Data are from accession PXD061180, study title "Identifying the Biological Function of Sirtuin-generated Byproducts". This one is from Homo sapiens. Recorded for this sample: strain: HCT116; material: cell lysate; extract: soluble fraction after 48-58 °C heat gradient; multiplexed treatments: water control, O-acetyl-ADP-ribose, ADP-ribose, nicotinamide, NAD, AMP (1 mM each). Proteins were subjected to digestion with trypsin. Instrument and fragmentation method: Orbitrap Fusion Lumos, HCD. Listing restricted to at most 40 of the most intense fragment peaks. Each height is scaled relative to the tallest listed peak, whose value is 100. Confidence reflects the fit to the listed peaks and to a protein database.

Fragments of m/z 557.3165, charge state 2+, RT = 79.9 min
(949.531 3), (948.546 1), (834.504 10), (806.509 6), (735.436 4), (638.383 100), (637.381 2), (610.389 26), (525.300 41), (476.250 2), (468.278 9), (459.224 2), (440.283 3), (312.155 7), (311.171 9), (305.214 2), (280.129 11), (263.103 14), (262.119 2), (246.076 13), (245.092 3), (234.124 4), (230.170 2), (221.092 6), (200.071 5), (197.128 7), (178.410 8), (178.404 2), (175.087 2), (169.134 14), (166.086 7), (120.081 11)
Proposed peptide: [TMTpro]-YGLPVNF
Assignment confidence: 0.99
Alternatives: none
PTMs: a TMTpro tag on the N-terminus
Molecular formula: C48[13C]7H81N9[15N]2O13
Error: -0.6 ppm
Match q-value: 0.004
Peptide ends: one end was not made by the enzyme
Order not shown by the fragments: none
Peak identities:
- immonium F, 120.081
- y1, 166.086
- internal-PV-CO, 169.134
- internal-PV, 197.128
- y2-H2O, 262.119
- y2-NH3, 263.103
- y2, 280.129
- tag ion, 305.214
- internal-PVN, 311.171
- a1, 440.283
- y4-NH3, 459.224
- b1, 468.278
- y4, 476.250
- b2, 525.300
- a3, 610.389
- b3, 638.383
- b4, 735.436
- a5, 806.509
- b5, 834.504
- b6, 948.546